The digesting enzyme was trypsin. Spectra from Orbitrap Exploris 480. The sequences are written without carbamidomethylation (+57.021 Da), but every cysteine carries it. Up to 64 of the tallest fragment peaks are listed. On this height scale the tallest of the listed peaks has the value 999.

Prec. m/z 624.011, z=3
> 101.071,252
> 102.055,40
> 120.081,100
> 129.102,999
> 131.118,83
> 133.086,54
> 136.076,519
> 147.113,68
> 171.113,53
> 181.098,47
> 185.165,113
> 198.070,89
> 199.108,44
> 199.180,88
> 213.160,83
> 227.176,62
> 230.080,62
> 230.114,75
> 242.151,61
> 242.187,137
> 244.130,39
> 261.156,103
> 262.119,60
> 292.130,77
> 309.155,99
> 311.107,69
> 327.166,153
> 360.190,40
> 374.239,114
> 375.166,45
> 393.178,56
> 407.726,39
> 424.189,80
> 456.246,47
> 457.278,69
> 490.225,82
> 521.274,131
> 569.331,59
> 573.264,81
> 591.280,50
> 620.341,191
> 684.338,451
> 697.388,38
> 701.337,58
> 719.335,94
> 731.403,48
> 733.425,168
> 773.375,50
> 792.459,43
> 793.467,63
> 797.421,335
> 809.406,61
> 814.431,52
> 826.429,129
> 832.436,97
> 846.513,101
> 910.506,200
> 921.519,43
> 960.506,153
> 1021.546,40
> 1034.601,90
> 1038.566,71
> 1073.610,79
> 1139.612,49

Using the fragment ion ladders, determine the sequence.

From precursor m/z 624.011 and charge 3+, the neutral mass comes to 1869.011 Da.

y fragments, read from the C-terminus, starting with one water and one proton (19.018):
y1 147.113: +128.095 = K
y2 261.156: +114.043 = N
y3 374.239: +113.083 = L/I
y4 521.274: +147.035 = M(+15.99)
y5 684.338: +163.064 = Y
y6 797.421: +113.083 = L/I
y7 910.506: +113.085 = L/I
y8 1038.566: +128.060 = Q
y9 1139.612: +101.046 = T
Difference between MH+ and the last y ion: 730.41 = an unassigned stretch

b ladder, starting at 1.007 for a proton, read from the N-terminus:
b2 242.187: +241.180 = a gap that fits K + L/I (order open)
b? 731.403: +489.216 = an unassigned stretch
b? 960.506: +229.103 = a gap that fits Q + T (order open)

Partial sequence: [gap 241.180][gap 489.216]TQLLYM[+15.9949]LNK. L is written for L/I.

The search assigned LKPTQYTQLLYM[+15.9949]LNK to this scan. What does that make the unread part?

LK accounts for the 241.180 gap (calc. 241.179).
PTQY accounts for the 489.216 gap (calc. 489.222).
The whole peptide comes to 1869.007 Da, against 1869.011 measured.

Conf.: 99%
Annotated peaks: y1-H2O (129.102), imm(Y) (136.076), y5 (684.338), y6 (797.421), imm(Q) (101.071), y7 (910.506), y5-CH4SO (620.341), y6-CH4SO (733.425), b8 (960.506), internal PTQ (327.166), b2 (242.187), y4 (521.274), y3 (374.239), y2 (261.156), y7-CH4SO (846.513), internal PTQ-H2O (309.155), internal PTQYTQ (719.335), internal LYM[+15.9949] (424.189), b9 (1073.610), y8 (1038.566), y4-CH4SO (457.278), y1 (147.113), internal TQY (393.178), internal PTQYT (591.280), y9 (1139.612), b6 (731.403), internal M[+15.9949]LN (375.166), y8-NH3 (1021.546), b7-H2O++ (407.726), y2-NH3 (244.130)